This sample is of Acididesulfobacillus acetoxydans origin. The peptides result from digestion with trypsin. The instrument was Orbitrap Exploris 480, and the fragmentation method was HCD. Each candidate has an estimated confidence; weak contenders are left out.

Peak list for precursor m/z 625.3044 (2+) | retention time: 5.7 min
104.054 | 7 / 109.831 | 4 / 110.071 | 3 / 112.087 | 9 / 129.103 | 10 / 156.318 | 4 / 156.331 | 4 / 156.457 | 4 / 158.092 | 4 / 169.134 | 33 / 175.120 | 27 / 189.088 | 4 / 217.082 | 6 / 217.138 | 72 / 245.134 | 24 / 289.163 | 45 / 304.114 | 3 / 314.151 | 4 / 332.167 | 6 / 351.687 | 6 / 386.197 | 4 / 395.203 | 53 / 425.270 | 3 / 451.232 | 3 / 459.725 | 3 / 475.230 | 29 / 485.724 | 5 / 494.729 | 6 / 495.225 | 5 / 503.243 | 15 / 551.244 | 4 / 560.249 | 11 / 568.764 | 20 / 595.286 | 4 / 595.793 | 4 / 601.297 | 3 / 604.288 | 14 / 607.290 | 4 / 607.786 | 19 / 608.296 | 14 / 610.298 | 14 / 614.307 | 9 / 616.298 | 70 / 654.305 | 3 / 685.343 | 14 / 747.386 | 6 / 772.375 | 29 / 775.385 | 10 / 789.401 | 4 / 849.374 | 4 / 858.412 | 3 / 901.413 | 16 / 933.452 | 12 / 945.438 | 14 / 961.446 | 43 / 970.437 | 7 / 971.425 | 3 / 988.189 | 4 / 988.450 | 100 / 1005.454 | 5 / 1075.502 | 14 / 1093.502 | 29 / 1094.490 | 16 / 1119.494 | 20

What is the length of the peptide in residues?
The peptide has 12 residues.

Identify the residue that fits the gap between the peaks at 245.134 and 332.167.
Gap: 87.033 | Match: serine (S) | Residue mass: 87.032

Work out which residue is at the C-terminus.
Arginine, R.

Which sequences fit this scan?
1. LMSESARGEGGR (0.99)

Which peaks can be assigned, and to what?
175.120: y1
289.163: y3
475.230: y5
351.687: y7^2
789.401: y8
395.203: y8^2
459.725: y9^2
503.243: y10^2
568.764: y11^2
245.134: b2
332.167: b3
775.385: b7
961.446: b9
1075.502: b11
158.092: y1-NH3
614.307: y6-NH3
685.343: y7-NH3
772.375: y8-NH3
386.197: y8-H2O^2
901.413: y9-NH3
988.450: y10-NH3
494.729: y10-NH3^2
1119.494: y11-NH3
560.249: y11-NH3^2
314.151: b3-H2O
217.138: a2
747.386: a7
933.452: a9
616.298: parent-H2O^2
189.088: internal SE-CO
217.082: internal SE
304.114: internal SES
104.054: immonium M
112.087: immonium R-NH3

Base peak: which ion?
It is y10-NH3 at m/z 988.450: the last 10 residues (SESARGEGGR), charge 1+ after loss of ammonia.

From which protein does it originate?
succinate dehydrogenase (DEACI_2530, A0A8S0X5Q6), residues 245 to 256.

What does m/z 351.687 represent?
The peak at m/z 351.687 belongs to y7^2, i.e. the last 7 residues (ARGEGGR), charge 2+.